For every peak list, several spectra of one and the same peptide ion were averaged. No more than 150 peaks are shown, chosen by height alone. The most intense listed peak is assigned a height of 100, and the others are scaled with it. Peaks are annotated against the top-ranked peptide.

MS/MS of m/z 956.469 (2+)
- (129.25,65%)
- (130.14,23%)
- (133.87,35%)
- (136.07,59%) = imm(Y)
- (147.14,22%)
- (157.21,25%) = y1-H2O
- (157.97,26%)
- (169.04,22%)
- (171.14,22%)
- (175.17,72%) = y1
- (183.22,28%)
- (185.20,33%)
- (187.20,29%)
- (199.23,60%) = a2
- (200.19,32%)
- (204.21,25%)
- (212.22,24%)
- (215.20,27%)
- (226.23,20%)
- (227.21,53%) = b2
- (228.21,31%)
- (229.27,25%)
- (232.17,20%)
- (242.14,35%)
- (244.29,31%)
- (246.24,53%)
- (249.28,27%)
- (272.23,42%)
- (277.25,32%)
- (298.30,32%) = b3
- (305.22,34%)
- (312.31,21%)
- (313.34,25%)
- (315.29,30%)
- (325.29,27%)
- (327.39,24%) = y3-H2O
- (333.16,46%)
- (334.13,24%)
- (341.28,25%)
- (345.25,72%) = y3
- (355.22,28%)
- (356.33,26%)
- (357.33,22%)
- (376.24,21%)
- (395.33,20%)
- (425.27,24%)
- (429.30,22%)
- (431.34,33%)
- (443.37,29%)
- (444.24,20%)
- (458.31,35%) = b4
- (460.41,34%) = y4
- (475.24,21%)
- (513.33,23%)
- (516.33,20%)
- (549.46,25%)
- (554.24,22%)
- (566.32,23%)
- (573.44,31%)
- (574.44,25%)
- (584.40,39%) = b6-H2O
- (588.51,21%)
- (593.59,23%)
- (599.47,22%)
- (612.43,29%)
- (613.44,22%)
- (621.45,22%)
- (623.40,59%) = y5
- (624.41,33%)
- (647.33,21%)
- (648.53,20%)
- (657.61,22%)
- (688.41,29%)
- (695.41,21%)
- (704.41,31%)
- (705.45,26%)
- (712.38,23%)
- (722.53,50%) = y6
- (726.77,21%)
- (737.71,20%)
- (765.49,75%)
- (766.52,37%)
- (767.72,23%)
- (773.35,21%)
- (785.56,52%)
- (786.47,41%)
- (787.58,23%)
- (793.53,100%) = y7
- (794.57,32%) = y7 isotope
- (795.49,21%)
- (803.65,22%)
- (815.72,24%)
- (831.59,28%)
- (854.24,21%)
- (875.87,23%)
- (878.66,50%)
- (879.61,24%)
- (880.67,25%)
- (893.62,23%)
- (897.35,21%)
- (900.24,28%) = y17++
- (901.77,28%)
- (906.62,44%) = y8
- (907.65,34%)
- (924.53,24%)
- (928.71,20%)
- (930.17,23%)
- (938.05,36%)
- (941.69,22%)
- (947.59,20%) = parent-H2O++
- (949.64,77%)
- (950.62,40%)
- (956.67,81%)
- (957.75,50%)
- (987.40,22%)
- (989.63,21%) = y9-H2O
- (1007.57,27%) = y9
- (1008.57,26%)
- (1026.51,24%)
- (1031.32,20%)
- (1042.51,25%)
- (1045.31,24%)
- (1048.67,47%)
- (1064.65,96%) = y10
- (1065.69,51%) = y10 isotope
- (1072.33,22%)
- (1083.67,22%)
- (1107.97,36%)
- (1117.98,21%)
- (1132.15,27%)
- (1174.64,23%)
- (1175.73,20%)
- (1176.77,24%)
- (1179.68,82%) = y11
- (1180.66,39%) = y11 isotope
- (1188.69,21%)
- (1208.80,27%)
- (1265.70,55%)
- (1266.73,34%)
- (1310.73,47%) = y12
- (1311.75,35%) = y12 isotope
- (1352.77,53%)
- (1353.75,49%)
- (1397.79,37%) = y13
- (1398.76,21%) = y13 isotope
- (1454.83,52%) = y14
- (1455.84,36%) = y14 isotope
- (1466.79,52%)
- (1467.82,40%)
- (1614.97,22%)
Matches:
1) LLAC(cam)GSMDGTIAVYDAVR, 0.99
Modified residues: carbamidomethylation on C4
Elemental formula: C81H134N22O27S2
Monoisotopic mass: 1910.9230 Da
Matched intensity: 28%
Backbone bonds with an ion: 16 of 17
Residues whose order the peaks leave open: A16-V17

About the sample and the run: Organism(s): Zea mays. Dissociation method: HCD. Fragment m/z values are accurate only to about 0.5.